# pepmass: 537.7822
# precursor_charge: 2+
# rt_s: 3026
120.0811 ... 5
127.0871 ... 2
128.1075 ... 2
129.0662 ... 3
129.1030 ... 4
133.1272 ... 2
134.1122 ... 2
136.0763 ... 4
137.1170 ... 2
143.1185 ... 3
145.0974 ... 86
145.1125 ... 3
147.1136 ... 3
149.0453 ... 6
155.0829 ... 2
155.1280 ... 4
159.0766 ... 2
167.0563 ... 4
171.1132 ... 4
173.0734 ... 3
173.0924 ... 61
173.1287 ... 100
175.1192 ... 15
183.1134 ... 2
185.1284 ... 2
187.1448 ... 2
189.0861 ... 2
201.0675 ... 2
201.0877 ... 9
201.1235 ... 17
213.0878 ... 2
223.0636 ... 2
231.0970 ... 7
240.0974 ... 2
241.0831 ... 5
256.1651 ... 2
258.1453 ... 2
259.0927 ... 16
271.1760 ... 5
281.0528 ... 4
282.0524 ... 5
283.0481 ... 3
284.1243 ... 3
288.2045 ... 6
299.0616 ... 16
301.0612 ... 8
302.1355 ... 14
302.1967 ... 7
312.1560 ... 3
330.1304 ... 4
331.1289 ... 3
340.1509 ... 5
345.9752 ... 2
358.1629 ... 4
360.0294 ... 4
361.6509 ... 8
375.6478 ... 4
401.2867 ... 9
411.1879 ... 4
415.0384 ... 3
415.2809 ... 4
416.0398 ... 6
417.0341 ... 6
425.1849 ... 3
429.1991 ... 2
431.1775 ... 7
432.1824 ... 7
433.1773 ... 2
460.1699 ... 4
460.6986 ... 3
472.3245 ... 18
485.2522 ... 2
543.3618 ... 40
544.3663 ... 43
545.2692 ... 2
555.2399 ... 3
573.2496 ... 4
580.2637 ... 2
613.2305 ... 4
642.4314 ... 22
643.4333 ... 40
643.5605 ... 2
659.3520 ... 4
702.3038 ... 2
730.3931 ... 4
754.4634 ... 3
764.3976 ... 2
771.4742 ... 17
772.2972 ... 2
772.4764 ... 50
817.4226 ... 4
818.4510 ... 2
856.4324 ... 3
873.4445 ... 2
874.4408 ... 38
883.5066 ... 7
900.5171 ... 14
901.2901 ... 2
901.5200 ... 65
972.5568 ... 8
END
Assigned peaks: [(155.1280, "y(1) +K[+8.0142]"), (302.1967, "y(2) +F"), (415.2809, "y(3) +L"), (659.3520, "y(5) +DE"), (730.3931, "y(6) +A"), (817.4226, "y(7) +S"), (874.4408, "y(8) +G"), (201.1235, "b(2) +SL"), (258.1453, "b(3) +G"), (137.1170, "y(1)-H2O"), (856.4324, "y(8)-H2O"), (183.1134, "b(2)-H2O"), (173.1287, "a(2)"), (331.1289, "int GSAD"), (340.1509, "int DEL-H2O"), (358.1629, "int DEL"), (429.1991, "int ADEL"), (120.0811, "immonium F")]
Likeliest peptide: SLGSADELFK[+8.0142] (fairly confident)
PTMs: a heavy SILAC label on K10; Elemental formula: C41[13C]6H75N9[15N]2O17; Calculated mass: 1073.5484 Da; Error: +1.3 ppm; Intensity explained: 22%; Taxon: Homo sapiens; Precursor neutral mass: 1073.550 Da

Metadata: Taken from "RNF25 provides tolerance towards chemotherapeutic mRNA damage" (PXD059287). In terms of species, the sample is from Homo sapiens. The study asks how cells tolerate RNA damage caused by the chemotherapeutic nucleoside analogue azacytidine, and identifies RNF25 as a resistance factor and GCN1/GCN2 as mediators of the integrated stress response. Triple-SILAC-labelled HAP1 cells of different genotypes (control AAVS, RNF25, GCN1 or GCN2 knockout) were treated with cytidine or azacytidine for 4 hours. Labels were pooled, and ubiquitylome (diGly) and phosphoproteome enrichments were analysed. The sample: strain: HAP1; material: cells; dose: 5 µM; time: 4 hours; extract: diGly (ubiquitin remnant) peptide enrichment. Proteolysis: trypsin. MS instrument: Q Exactive Plus | fragmentation: HCD.